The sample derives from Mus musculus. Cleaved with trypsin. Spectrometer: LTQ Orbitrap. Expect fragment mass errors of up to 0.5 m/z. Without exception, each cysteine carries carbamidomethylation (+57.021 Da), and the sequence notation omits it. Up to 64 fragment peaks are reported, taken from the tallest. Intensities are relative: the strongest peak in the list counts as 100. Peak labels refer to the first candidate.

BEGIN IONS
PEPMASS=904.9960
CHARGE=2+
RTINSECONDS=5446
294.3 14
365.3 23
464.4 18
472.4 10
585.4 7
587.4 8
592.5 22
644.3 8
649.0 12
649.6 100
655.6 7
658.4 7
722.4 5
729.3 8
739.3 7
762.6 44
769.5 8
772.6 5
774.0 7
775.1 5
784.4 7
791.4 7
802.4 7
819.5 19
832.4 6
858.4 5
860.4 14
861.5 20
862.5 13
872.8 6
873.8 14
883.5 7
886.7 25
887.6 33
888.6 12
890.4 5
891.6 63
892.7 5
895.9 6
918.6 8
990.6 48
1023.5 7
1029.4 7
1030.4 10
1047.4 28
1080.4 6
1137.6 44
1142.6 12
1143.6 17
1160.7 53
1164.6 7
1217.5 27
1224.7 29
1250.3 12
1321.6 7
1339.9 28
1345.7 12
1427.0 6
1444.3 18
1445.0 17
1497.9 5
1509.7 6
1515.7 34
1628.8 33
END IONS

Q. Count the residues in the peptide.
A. A total of 16 residues.

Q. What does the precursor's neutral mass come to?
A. In daltons, 1807.977, from (m/z − 1.00728) × 2.

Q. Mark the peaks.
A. y2 294.3 | y3 365.3 | y4 464.4 | y5 592.5 | y6 649.6 | y7 762.6 | y8 891.6 | y9 990.6 | y10 1137.6 | y11 1224.7 | y12 1339.9 | b5 585.4 | b7 819.5 | b8 918.6 | b9 1047.4 | b10 1160.7 | b11 1217.5 | b12 1345.7 | b13 1445.0 | b14 1515.7 | b15 1628.8 | b7-NH3 802.4 | b9-H2O 1029.4 | b9-NH3 1030.4 | b10-H2O 1142.6 | b10-NH3 1143.6 | b14-H2O 1497.9 | a6 644.3 | a7 791.4 | y8 13C 892.7

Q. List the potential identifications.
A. LENIDSFVELGQVALR(+6.02)
ID confidence: confident
Also possible: nothing close